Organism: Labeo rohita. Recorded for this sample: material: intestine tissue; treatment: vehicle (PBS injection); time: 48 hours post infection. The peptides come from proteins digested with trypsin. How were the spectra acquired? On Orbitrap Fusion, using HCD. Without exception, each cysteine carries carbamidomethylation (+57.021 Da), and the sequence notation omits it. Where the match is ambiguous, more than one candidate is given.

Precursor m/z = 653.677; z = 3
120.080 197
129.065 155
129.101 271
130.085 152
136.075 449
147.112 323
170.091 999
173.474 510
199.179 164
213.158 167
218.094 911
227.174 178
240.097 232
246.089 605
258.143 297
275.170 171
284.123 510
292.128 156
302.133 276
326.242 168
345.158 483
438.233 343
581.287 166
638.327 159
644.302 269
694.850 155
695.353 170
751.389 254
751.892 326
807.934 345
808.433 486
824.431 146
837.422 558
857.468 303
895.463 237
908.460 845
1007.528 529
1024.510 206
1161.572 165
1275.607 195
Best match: NMVLLINHEAWTVYQK
Assignment confidence: firm
Also possible: none
Mods: none
Formula: C90H139N23O24S
Calculated monoisotopic mass: 1958.0084 Da
Intensity explained: 60%
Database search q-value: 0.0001
Organism: Labeo rohita
Order taken from the database: N1-M2, W11-V13
Fragment matches: 218.094 a2, 246.089 b2, 808.433 y13^2 M+1, 345.158 b3, 136.075 imm. Y, 807.934 y13^2, 438.233 y3, 751.892 y12^2 M+1, 147.112 y1, 857.468 y14^2, 258.143 y2-NH3, 129.101 y1-H2O, 751.389 y12^2, 895.463 y7, 1024.510 y8, 1275.607 y10, 227.174 internal-LL, 275.170 y2, 695.353 y11^2 M+1, 326.242 internal-VLL, 213.158 internal-VL, 581.287 y9^2, 1161.572 y9, 199.179 internal-LL-CO, 292.128 internal-YQ, 694.850 y11^2, 130.085 y1-NH3, 824.431 y6